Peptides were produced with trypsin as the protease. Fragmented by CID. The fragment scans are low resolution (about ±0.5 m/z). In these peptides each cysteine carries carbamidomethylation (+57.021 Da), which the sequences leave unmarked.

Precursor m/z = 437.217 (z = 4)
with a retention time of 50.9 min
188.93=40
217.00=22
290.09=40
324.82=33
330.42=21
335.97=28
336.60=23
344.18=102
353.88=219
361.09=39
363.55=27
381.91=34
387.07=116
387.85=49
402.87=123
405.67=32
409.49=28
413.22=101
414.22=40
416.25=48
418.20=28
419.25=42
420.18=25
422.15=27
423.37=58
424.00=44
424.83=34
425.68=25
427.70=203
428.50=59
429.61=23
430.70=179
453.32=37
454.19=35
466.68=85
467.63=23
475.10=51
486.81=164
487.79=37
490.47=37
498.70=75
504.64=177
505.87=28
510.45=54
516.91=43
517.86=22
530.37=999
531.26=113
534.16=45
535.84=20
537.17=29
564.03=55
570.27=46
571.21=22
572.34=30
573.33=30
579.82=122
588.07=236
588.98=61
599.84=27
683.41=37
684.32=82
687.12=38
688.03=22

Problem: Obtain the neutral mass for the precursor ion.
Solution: 1744.839 Da, where the mass equals 4 times (m/z − 1.00728).

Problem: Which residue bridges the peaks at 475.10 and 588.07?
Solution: Gap of 112.97 observed, consistent with residue mass 113.08 for leucine or isoleucine (L/I).

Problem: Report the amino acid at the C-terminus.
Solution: Arginine, symbol R.

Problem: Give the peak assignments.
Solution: y_6++ = 413.22; y_7++ +F = 486.81; y_8++ +S = 530.37; y_8+++ = 353.88; y_9++ +V = 579.82; y_9+++ = 387.07; b_2 +SE = 217.00; b_4 +EE = 475.10; b_5 +I = 588.07; b_6++ +V = 344.18; b_5 iso1 = 588.98

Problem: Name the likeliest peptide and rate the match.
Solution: SEEEIVSFVEEHRR
ID confidence: 0.99

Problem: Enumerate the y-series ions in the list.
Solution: y6, y7, y8 and y9.